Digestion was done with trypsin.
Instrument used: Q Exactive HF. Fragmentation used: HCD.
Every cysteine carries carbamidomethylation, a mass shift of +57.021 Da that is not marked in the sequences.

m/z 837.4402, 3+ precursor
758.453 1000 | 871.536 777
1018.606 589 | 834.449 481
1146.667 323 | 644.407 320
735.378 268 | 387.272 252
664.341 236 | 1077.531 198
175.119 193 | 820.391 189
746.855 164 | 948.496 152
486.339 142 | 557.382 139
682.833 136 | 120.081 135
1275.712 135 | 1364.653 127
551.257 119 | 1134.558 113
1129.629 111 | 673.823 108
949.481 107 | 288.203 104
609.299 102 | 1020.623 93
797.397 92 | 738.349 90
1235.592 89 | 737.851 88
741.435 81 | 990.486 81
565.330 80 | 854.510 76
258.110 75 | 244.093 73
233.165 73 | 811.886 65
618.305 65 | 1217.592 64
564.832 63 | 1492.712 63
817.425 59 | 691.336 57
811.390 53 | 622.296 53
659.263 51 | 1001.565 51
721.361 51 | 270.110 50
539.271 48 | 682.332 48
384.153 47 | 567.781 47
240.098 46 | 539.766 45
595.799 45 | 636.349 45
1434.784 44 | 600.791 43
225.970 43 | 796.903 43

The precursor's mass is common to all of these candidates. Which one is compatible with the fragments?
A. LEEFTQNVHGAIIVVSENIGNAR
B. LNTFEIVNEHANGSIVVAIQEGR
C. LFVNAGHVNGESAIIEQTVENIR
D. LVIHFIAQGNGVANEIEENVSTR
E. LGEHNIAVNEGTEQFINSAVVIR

(E)

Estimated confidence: confident
Fragment annotation: 120.081 Imm-F, 175.119 y1, 240.098 int. EQ-H2O, 244.093 int. NE, 258.110 int. EQ, 288.203 y2, 387.272 y3, 486.339 y4, 539.271 b10++, 551.257 b5, 557.382 y5, 564.832 y10-H2O++, 565.330 y10-NH3++, 567.781 b11++, 609.299 b12-H2O++, 618.305 b12++, 636.349 a6, 644.407 y6, 664.341 b6, 673.823 b13-H2O++, 682.833 b13++, 735.378 b7, 737.851 b14-H2O++, 738.349 b14-NH3++, 741.435 y7-NH3, 746.855 b14++, 758.453 y7, 811.390 b15-H2O++, 811.886 b15-NH3++, 817.425 b8-NH3, 820.391 b15++, 834.449 b8, 854.510 y8-NH3, 871.536 y8, 948.496 b9, 1018.606 y9, 1077.531 b10, 1129.629 y10-NH3, 1134.558 b11, 1146.667 y10, 1217.592 b12-H2O, 1235.592 b12, 1275.712 y11, 1364.653 b13, 1492.712 b14